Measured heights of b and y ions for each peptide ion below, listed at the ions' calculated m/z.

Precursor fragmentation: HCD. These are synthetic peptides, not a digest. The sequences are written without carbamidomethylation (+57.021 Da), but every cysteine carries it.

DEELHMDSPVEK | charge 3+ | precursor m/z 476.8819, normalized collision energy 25
147.113 10 y1
236.642 11 y4++
245.077 34 b2
276.155 8 y2
280.158 2 y5++
312.635 2 b5++
374.119 4 b3
375.224 5 y3
403.192 2 y7++
471.721 53 y8++
472.277 18 y4
528.263 42 y9++
559.309 12 y5
592.784 100 y10++
624.262 3 b5
657.306 16 y11++
674.336 11 y6
805.376 20 y7
870.330 1 b7
942.435 4 y8
957.362 3 b8

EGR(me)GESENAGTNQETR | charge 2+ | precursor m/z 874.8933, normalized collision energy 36
175.119 46 y1
276.167 82 y2
533.268 12 y4
630.284 11 b6
647.311 9 y5
759.327 25 b7
805.380 39 y7
810.372 100 y15++
873.370 11 b8
876.417 12 y8
944.407 11 b9
990.460 38 y9
1102.476 13 b11
1119.503 15 y10
1206.535 43 y11
1216.519 11 b12
1392.599 41 y13
1473.620 36 b14

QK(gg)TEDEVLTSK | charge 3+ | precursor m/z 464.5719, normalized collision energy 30
147.113 18 y1
224.642 8 y4++
234.145 45 y2
274.176 4 y5++
335.193 68 y3
358.664 2 b5++
371.204 7 b2
423.185 4 b6++
448.277 100 y4
547.345 46 y5
676.388 15 y6
716.321 8 b5
791.415 10 y7
845.364 26 b6
944.432 5 b7
1021.505 3 y9

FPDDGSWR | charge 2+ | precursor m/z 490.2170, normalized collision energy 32
175.119 7 y1
245.128 6 b2
360.155 2 b3
361.198 3 y2
416.683 100 y7++
448.230 2 y3
505.252 24 y4
620.279 34 y5
735.306 68 y6
832.358 31 y7

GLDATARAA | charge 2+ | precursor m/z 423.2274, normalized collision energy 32
161.092 2 y2
171.113 26 b2
245.143 1 y5++
286.140 21 b3
317.193 5 y3
388.230 21 y4
489.278 43 y5
560.315 52 y6
675.342 100 y7

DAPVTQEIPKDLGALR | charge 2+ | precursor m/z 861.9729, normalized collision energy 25
529.346 25 y5
670.880 25 y12++
741.341 12 b7
768.941 100 y14++
804.459 50 y15++
854.425 25 b8
869.520 75 y8
982.604 12 y9

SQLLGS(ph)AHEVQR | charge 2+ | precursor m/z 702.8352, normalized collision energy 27
175.119 12 y1
216.098 100 b2
303.178 13 y2
329.182 99 b3
402.246 17 y3
482.206 4 y8++
499.287 3 b5
531.289 17 y4
538.748 26 y9++
595.290 47 y10++
668.347 24 y5
739.385 16 y6
874.382 5 b8
906.383 11 y7
963.404 41 y8
1003.424 6 b9
1076.488 26 y9
1102.493 5 b10
1189.573 14 y10
1230.551 7 b11

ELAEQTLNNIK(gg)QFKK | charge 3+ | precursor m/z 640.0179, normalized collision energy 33
147.113 100 y1
243.134 61 b2
275.208 30 y2
314.171 23 b3
422.276 34 y3
550.335 37 y4
567.325 61 y8++
623.867 57 y9++
674.391 90 y10++
738.420 42 y11++
792.473 99 y5
802.941 32 y12++
838.460 93 y13++
905.557 45 y6
1019.600 46 y7
1133.643 86 y8
1246.727 37 y9
1347.774 27 y10

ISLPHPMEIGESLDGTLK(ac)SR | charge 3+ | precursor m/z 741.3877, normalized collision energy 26
201.123 16 b2
262.151 12 y2
323.698 2 y5++
432.257 21 y3
466.264 3 y8++
509.773 3 b9++
545.341 25 y4
548.319 10 b5
602.812 8 y11++
645.372 3 b6
646.321 9 b12++
702.863 2 b13++
703.410 65 y6
760.377 10 b14++
818.437 100 y7
839.411 3 b16++
905.455 16 b8
906.451 8 y16++
931.521 21 y8
1011.520 4 y18++
1018.553 43 y9
1055.036 8 y19++
1075.560 11 b10
1204.617 26 y11
1291.635 17 b12

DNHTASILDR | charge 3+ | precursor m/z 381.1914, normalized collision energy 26
175.119 24 y1
202.119 7 y3++
258.661 2 y4++
290.146 30 y2
313.630 2 b6++
367.136 6 b3
403.230 100 y3
468.184 8 b4
516.314 14 y4
539.221 9 b5
603.346 9 y5
626.253 24 b6
739.337 2 b7